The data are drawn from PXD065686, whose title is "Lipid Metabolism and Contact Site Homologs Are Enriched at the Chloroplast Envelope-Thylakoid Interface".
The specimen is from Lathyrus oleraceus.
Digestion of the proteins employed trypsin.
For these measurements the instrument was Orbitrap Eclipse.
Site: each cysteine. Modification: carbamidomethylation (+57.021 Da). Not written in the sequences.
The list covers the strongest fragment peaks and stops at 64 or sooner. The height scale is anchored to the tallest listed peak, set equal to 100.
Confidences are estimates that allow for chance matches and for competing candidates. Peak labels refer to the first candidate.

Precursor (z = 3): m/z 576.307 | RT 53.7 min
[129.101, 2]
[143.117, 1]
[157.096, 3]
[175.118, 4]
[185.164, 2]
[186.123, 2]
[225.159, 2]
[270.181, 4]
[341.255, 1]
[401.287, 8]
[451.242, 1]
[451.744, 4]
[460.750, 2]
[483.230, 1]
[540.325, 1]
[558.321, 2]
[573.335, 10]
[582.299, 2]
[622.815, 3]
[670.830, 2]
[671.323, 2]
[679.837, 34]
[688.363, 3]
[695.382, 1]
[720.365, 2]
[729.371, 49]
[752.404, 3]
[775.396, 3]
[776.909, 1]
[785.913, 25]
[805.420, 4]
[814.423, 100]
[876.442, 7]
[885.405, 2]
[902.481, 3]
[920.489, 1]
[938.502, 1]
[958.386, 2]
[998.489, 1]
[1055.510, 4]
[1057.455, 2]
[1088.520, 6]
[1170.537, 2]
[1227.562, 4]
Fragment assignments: y1 (175.118), y3 (401.287), y5 (573.335), y6 (688.363), y7 (775.396), y8 (876.442), y10 (1088.520), y11++ (622.815), y12++ (679.837), y13++ (729.371), y14++ (785.913), y15++ (814.423), b2 (157.096), b3 (270.181), b14++ (720.365), b15++ (776.909), y12-H2O++ (670.830), y15-H2O++ (805.420), a2 (129.101), int NRPD (483.230)
Likeliest peptide: VGLVNRPDTSDGDLIR (firm, 99%)
Modified residues: none
Formula: C72H123N23O26
Theoretical neutral mass: 1725.9010 Da
Bond coverage: 13 of 15
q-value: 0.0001
From protein: ATP-dependent zinc metalloprotease FTSH 12 (KIW84_044279, A0A9D4XHG0)
Organism: Pisum sativum
Residues the ladder does not order: P7-D8, G12-D13